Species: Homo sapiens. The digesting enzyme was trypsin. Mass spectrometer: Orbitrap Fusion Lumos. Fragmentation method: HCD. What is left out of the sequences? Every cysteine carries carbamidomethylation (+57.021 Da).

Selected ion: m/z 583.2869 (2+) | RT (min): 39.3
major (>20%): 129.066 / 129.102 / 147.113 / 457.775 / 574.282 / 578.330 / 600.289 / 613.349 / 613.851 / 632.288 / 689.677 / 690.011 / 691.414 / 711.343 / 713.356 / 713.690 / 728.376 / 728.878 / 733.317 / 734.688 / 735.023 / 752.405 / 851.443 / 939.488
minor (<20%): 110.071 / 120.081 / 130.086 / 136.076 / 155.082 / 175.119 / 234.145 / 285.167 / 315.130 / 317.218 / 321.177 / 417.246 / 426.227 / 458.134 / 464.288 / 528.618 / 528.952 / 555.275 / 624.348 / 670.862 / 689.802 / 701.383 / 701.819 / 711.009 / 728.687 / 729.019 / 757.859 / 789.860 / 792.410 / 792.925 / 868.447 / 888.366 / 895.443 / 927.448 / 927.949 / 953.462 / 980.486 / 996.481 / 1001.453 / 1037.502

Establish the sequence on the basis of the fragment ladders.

The precursor, m/z 583.2869 with charge state 2+, has neutral mass 1164.559 Da.

From the C-terminus, the y series, with water plus one proton (19.018) as its origin:
y1 147.113: +128.095 = K
y3 317.218: +170.105 = a mass that would fit A + V, or G + L/I
y4 464.288: +147.070 = F
y5 578.330: +114.042 = N
y6 691.414: +113.084 = L/I
y7 851.443: +160.029 = C(+57.02)
y8 980.486: +129.043 = E
y9 1037.502: +57.016 = G
Difference between MH+ and the last y ion: 128.06 = Q

Sequence with mass gaps: QGECLNF<gap 170.105>K. Mass does not tell L from I, so L stands for either.

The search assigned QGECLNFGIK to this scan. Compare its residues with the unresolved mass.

170.105 Da is GI, whose residues add up to 170.106.
Calculated mass 1164.560 Da; observed 1164.559 Da.

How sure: confident
Explained peaks: 120.081 is immonium F | 129.102 is y1-H2O | 130.086 is y1-NH3 | 147.113 is y1 | 315.130 is b3 | 317.218 is y3 | 426.227 is y7++ | 458.134 is b4-NH3 | 464.288 is y4 | 574.282 is precursor-H2O++ | 578.330 is y5 | 691.414 is y6 | 851.443 is y7 | 888.366 is b8-H2O | 980.486 is y8 | 1001.453 is b9-H2O | 1037.502 is y9